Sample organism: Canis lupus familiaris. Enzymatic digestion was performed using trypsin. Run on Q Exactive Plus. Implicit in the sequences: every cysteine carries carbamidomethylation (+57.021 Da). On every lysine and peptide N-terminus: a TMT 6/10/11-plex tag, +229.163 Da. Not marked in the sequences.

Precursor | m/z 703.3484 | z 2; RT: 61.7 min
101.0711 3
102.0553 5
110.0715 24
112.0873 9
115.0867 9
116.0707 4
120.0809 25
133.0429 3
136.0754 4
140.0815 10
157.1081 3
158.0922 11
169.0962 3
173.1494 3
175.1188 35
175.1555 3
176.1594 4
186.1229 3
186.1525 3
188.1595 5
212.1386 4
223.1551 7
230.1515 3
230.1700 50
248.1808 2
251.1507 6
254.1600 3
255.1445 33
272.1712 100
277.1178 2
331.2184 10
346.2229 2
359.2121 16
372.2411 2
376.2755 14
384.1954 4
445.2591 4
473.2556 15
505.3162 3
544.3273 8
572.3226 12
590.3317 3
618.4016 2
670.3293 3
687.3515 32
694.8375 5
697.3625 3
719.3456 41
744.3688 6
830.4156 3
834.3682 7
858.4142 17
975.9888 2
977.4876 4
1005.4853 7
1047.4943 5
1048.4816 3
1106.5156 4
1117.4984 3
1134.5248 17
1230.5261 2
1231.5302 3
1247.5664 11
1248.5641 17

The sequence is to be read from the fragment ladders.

For the precursor at m/z 703.3484 in charge state 2+, the neutral mass is 1404.682 Da.

y-ion series, C-terminus onward, starting at 19.018 (water plus a proton):
y1 175.1188: +156.1010 = R
y2 272.1712: +97.0524 = P
y(n) 719.3456: +447.1744 = a gap (residues unknown)
y(n) 834.3682: +115.0226 = a mass that would fit D
Subtract the last y ion from the whole peptide (MH+): 571.32 = a gap (residues unknown)

Beginning at a proton (1.007), read the b ions from the N-terminus:
b1 359.2121: +358.2048 = E with the terminal +229.16
b2 473.2556: +114.0435 = N
b3 572.3226: +99.0670 = V
b4 687.3515: +115.0289 = a mass that would fit D
b5 744.3688: +57.0173 = G
b6 858.4142: +114.0454 = N
b7 1005.4853: +147.0711 = F
b8 1134.5248: +129.0395 = E
From the last b ion to the whole peptide (MH+, less water): 253.15 = a mass that would fit P + R

Reading, N- to C-terminus: ENV<gap 115.0289>GNFEPR (unresolved stretches are given as masses).

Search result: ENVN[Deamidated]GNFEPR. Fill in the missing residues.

115.0289: N[Deamidated], 115.027 by calculation
The peptide's calculated mass is 1404.684 Da.

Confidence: almost certain, 99%
Fragment assignments:
272.1712 → y2
230.1700 → tag ion
719.3456 → y6
175.1188 → y1
255.1445 → y2-17
687.3515 → b4
120.0809 → imm F
858.4142 → b6
1134.5248 → b8
359.2121 → b1
473.2556 → b2
572.3226 → b3
158.0922 → y1-17
331.2184 → a1
112.0873 → imm R-17
544.3273 → a3
1005.4853 → b7
834.3682 → y7
744.3688 → b5
694.8375 → prec-17^2
102.0553 → imm E
977.4876 → a7
445.2591 → a2
157.1081 → y1-18
830.4156 → a6
254.1600 → y2-18
1117.4984 → b8-17
670.3293 → b4-17
277.1178 → int. FE